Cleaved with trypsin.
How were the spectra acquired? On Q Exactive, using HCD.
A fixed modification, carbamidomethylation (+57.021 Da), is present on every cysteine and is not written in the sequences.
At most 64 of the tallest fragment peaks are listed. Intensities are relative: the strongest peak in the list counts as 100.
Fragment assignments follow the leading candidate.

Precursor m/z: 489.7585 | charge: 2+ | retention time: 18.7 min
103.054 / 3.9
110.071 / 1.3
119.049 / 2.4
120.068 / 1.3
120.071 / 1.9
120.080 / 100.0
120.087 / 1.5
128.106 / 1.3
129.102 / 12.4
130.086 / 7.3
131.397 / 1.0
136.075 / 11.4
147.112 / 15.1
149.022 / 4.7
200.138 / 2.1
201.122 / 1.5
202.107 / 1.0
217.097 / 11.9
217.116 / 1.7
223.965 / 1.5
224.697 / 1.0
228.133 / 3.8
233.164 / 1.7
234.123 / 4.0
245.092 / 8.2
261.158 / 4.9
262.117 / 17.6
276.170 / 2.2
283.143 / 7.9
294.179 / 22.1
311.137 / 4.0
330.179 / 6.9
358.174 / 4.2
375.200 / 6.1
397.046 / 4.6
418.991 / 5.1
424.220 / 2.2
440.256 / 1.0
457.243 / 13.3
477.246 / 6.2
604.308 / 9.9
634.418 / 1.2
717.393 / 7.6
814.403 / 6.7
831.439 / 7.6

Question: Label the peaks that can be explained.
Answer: y1 (147.112) | y2 (294.179) | y3 (457.243) | y4 (604.308) | y5 (717.393) | y6 (831.439) | b2 (262.117) | b3 (375.200) | y1-H2O (129.102) | y1-NH3 (130.086) | y2-H2O (276.170) | b2-NH3 (245.092) | b3-NH3 (358.174) | a2 (234.123) | internal NL-CO (200.138) | internal NL (228.133) | internal LF-CO (233.164) | internal LF (261.158) | internal FY-CO (283.143) | internal FY (311.137) | internal LFY (424.220) | Imm-F (120.080) | Imm-Y (136.075)

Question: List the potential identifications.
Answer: FNLFYFK 0.99

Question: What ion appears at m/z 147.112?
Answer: The signal at m/z 147.112 corresponds to y1, namely the last residue (K), charge 1+.